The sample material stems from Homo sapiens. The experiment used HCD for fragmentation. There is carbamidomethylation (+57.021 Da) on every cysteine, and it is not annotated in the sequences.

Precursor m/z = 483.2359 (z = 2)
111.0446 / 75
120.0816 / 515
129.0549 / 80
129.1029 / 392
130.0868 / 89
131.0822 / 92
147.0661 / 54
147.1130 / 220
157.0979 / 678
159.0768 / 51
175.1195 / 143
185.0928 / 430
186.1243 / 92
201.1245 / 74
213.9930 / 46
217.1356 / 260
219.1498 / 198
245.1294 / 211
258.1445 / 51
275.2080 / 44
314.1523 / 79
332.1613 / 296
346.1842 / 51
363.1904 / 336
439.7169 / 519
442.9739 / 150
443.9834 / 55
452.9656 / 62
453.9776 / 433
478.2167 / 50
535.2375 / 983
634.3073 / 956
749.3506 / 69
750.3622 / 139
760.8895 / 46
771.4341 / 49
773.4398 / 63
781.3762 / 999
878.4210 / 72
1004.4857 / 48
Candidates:
  SPFVGDSEK | 99%
Elemental formula: C42H64N10O16
Monoisotopic mass: 964.4502 Da
Share of listed intensity explained: 77%
Cleavages seen: 7 of 8
Source protein: ATPase family gene 2 protein homolog B (AFG2B, Q9BVQ7)
Peak annotations:
m/z 120.08: immonium F
m/z 129.10: y1-H2O+
m/z 130.09: y1-NH3+
m/z 147.11: y1+
m/z 157.10: a2+
m/z 185.09: b2+
m/z 217.14: PF-CO internal
m/z 245.13: PF internal
m/z 258.14: y2-H2O+
m/z 314.15: b3-H2O+
m/z 332.16: b3+
m/z 363.19: y3+
m/z 439.72: y8++
m/z 478.22: y4+
m/z 535.24: y5+
m/z 634.31: y6+
m/z 781.38: y7+
m/z 878.42: y8+